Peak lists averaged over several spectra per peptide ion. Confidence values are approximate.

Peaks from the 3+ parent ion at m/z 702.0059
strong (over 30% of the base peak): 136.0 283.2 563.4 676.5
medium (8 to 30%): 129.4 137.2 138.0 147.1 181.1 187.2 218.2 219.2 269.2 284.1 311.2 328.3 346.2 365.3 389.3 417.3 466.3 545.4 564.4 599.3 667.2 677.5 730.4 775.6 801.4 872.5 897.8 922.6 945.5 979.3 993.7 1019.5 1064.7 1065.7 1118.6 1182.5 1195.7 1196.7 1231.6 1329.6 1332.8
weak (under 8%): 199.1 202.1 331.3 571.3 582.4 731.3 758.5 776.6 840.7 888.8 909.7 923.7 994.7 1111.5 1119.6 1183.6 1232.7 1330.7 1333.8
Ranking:
1. FYNSEMHMAAFVLPTFAK 0.99
Mods: none; Molecular formula: C99H142N22O25S2; Theoretical neutral mass: 2102.9958 Da; Cleavages seen: 15 of 17
Identified fragments:
- y1+ +K, 147.1
- y2+ +A, 218.2
- y3+ +F, 365.3
- y4+ +T, 466.3
- y5+ +P, 563.4
- y6+ +L, 676.5
- y7+ +V, 775.6
- y8+ +F, 922.6
- y9+ +A, 993.7
- y10+ +A, 1064.7
- y11+ +M, 1195.7
- y12+ +H, 1332.8
- y12++, 667.2
- y15++ +SEM, 840.7
- y16++ +N, 897.8
- y17++ +Y, 979.3
- b2+ +FY, 311.2
- b9+, 1111.5
- b10+ +A, 1182.5
- b11+ +F, 1329.6
- y5-H2O+, 545.4
- y7-NH3+, 758.5
- a2+, 283.2
- imm. Y, 136.0
- y5+ isotope, 564.4
- y6+ isotope, 677.5
- y7+ isotope, 776.6
- y8+ isotope, 923.7
- y9+ isotope, 994.7
- y10+ isotope, 1065.7
- b10+ isotope, 1183.6
- y11+ isotope, 1196.7
- b11+ isotope, 1330.7
- y12+ isotope, 1333.8

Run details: The sample was taken from Zea mays. MS2 fragmentation method: HCD. MS2 resolution: low (0.5 m/z tolerance).